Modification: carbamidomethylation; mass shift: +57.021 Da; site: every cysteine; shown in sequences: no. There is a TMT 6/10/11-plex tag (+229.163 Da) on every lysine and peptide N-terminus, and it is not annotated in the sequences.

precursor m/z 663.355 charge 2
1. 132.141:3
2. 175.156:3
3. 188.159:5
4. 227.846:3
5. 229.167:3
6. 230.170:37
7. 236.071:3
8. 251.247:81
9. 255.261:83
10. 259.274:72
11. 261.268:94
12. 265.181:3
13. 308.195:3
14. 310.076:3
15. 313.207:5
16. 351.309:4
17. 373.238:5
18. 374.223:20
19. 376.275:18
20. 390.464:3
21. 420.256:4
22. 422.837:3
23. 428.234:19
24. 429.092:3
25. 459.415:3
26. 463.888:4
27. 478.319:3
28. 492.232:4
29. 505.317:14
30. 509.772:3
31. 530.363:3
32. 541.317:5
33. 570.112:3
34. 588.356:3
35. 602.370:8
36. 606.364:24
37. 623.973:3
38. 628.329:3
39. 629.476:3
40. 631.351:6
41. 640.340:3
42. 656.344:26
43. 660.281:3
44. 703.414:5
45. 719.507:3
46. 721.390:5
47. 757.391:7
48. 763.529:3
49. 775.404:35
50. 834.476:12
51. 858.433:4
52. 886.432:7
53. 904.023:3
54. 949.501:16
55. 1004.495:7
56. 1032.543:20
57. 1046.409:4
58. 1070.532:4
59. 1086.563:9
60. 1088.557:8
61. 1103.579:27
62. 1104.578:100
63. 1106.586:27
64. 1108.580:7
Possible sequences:
- M(+15.99)DLDTEK (0.90)
Calculated monoisotopic mass: 1324.6950 Da | Matched intensity: 22% | Protein: Rootletin (MGAL_10B030738, A0A8B6DTX0) | Location: 834-840 | Stretches of unproven order: none
Peak annotations: whole tag = 230.170, y1+ = 376.275, b2-CH4SO+ = 428.234, b2+ = 492.232, y2+ = 505.317, b3-CH4SO+ = 541.317, y3-H2O+ = 588.356, y3+ = 606.364, p-CH4SO++ = 631.351, b4-CH4SO+ = 656.344, y4+ = 721.390, b5-CH4SO+ = 757.391, y5+ = 834.476, b6-CH4SO+ = 886.432, y6+ = 949.501

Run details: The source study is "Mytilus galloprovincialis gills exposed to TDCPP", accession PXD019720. Organism: Mytilus galloprovincialis. The sample: run type: fraction series; material: gills; mixed conditions: control, solvent control (acetone) and TDCPP 10 µg/L at 7 and 28 days; extract: high pH reversed-phase peptide fraction; fraction: fraction 3. Enzymatic digestion was performed using trypsin. Data were collected on LTQ Orbitrap Elite.